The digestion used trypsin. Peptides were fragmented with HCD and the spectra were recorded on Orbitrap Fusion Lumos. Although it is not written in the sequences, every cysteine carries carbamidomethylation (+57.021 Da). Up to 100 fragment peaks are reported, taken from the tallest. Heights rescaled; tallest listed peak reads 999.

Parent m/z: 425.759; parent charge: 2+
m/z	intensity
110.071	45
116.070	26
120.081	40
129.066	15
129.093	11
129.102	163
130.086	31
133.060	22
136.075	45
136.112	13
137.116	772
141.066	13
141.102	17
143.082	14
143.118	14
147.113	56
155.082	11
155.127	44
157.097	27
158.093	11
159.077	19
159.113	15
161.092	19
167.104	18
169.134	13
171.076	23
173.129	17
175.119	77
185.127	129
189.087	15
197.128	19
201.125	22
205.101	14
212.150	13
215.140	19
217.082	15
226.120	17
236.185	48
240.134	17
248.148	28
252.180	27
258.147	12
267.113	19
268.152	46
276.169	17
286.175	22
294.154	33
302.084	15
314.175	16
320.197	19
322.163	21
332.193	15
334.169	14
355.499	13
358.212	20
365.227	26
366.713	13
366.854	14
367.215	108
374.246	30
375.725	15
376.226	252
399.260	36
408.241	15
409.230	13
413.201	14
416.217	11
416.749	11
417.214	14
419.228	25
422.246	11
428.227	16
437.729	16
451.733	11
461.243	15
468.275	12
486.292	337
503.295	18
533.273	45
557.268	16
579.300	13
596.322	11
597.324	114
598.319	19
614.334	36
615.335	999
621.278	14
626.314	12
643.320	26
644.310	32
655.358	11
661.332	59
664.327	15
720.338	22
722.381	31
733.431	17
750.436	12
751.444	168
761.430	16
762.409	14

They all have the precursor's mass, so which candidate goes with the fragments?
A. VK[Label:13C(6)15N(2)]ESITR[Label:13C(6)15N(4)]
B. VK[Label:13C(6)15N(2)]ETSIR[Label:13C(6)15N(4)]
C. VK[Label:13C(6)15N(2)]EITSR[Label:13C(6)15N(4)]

VK[Label:13C(6)15N(2)]ESITR[Label:13C(6)15N(4)], candidate A.

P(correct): 99%
Peak assignments:
| m/z | ion |
|---|---|
| 185.127 | y(1) |
| 286.175 | y(2) |
| 399.260 | y(3) |
| 486.292 | y(4) |
| 615.335 | y(5) |
| 751.444 | y(6) |
| 376.226 | y(6)++ |
| 236.185 | b(2) |
| 365.227 | b(3) |
| 597.324 | y(5)-H2O |
| 733.431 | y(6)-H2O |
| 173.129 | int. SI-CO |
| 189.087 | int. ES-CO |
| 197.128 | int. IT-H2O |
| 201.125 | int. SI |
| 215.140 | int. IT |
| 217.082 | int. ES |